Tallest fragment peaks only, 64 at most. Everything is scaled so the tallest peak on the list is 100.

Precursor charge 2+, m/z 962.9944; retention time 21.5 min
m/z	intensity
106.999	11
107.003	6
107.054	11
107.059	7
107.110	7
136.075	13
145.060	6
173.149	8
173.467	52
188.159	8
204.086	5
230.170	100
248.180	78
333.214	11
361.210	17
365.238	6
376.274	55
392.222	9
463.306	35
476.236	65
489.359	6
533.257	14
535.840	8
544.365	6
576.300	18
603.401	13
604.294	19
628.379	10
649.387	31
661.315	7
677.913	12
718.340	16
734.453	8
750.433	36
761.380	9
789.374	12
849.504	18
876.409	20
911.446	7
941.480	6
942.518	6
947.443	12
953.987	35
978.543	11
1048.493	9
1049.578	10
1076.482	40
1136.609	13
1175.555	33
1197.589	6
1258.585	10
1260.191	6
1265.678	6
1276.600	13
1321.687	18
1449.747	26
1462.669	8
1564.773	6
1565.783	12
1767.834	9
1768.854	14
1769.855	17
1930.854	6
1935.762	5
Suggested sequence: [TMT6plex]-MDGAGGASAEVTWSK[TMT6plex] [99%]
Modified residues: a TMT 6/10/11-plex tag on the N-terminus and a TMT 6/10/11-plex tag on K15
Elemental formula: C77[13C]8H135N19[15N]2O27S
Error: -1.2 ppm
Backbone bonds with an ion: 14 of 14
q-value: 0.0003
Protein match: DUF8035 domain-containing protein (CTHT_0014550, G0S1R6)
Species: Chaetomium thermophilum
Observed mass: 1923.974 Da
Residues whose order the peaks leave open: none
Explained peaks: tag ion at 230.170, a1 at 333.214, b1 at 361.210, y1 at 376.274, y2 at 463.306, b2 at 476.236, b3 at 533.257, a4 at 576.300, b4 at 604.294, y3 at 649.387, b5 at 661.315, b6 at 718.340, y4 at 750.433, a7 at 761.380, b7 at 789.374, y5 at 849.504, b8 at 876.409, b9 at 947.443, prec-H2O++ at 953.987, y6 at 978.543, a10 at 1048.493, y7 at 1049.578, b10 at 1076.482, y8 at 1136.609, b11 at 1175.555, b12-H2O at 1258.585, b12 at 1276.600, y11 at 1321.687, y13 at 1449.747, b13 at 1462.669, y14 at 1564.773

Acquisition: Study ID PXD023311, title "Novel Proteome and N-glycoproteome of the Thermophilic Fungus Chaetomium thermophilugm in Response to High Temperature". The origin of the sample is Thermochaetoides thermophila. The sample was digested using trypsin. Precursors were fragmented using HCD; instrument: Q Exactive Plus.